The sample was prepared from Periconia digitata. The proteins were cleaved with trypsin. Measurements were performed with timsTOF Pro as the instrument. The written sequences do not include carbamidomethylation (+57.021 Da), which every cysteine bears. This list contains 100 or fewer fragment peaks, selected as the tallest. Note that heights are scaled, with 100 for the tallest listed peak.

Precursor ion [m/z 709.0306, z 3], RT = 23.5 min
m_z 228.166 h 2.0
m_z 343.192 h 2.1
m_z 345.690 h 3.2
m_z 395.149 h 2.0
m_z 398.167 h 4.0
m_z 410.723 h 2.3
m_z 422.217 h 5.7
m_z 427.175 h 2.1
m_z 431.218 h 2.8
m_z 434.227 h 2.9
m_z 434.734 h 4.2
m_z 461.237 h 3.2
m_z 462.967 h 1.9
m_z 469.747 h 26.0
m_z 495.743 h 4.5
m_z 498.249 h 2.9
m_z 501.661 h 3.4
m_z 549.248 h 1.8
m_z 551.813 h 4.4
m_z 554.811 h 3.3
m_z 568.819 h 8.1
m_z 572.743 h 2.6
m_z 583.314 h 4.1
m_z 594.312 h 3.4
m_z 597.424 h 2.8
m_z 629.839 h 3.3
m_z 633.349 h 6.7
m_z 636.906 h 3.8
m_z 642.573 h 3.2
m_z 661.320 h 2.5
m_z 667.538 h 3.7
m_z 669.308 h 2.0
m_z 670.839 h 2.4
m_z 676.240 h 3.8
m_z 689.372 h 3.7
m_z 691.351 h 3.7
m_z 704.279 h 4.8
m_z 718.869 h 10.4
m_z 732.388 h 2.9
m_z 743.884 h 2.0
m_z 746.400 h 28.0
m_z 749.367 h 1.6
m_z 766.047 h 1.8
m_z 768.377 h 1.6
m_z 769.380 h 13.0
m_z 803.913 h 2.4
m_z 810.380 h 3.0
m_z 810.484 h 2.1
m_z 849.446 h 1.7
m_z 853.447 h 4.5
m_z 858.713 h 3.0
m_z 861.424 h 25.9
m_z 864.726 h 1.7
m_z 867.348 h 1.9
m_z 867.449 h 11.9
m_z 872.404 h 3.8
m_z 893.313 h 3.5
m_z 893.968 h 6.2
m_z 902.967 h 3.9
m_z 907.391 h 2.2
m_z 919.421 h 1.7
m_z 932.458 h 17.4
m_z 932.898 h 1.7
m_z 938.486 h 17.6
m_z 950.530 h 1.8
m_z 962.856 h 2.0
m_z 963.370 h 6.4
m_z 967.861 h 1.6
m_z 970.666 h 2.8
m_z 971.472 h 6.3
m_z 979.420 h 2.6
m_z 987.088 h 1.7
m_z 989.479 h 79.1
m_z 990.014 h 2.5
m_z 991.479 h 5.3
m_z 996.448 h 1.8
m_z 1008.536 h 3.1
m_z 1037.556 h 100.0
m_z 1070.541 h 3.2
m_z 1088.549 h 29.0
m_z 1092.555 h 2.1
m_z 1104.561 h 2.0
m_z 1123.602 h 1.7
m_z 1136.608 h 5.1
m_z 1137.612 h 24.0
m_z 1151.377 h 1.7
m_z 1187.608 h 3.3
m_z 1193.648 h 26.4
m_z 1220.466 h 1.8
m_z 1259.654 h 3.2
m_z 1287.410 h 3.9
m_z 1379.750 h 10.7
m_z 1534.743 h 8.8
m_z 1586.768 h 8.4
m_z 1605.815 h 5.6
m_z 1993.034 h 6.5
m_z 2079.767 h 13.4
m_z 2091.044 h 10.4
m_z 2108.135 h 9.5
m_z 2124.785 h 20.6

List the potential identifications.
KVDPAEQVAVVGADGPAVTSSK
Confidence: 99%

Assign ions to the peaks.
228.166 b2 | 343.192 b3 | 422.217 y4 | 431.218 y9 2+ | 434.227 b8 2+ | 461.237 b9-NH3 2+ | 469.747 b9 2+ | 568.819 b11 2+ | 594.312 y13 2+ | 629.839 y14 2+ | 670.839 y15-NH3 2+ | 689.372 y7 | 718.869 b15 2+ | 746.400 y8 | 768.377 b7 | 849.446 b8-H2O | 861.424 y9 | 867.449 b8 | 893.968 b19-H2O 2+ | 902.967 b19 2+ | 932.458 y10 | 938.486 b9 | 971.472 y11-H2O | 989.479 y11 | 990.014 b21 2+ | 1037.556 b10 | 1070.541 y12-H2O | 1088.549 y12 | 1136.608 b11 | 1187.608 y13 | 1193.648 b12

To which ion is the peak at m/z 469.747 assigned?
The ion b9 2+ accounts for m/z 469.747: the first 9 residues (KVDPAEQVA), charge 2+.

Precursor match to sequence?
theoretical_mz=709.0427; error=-17.1 ppm.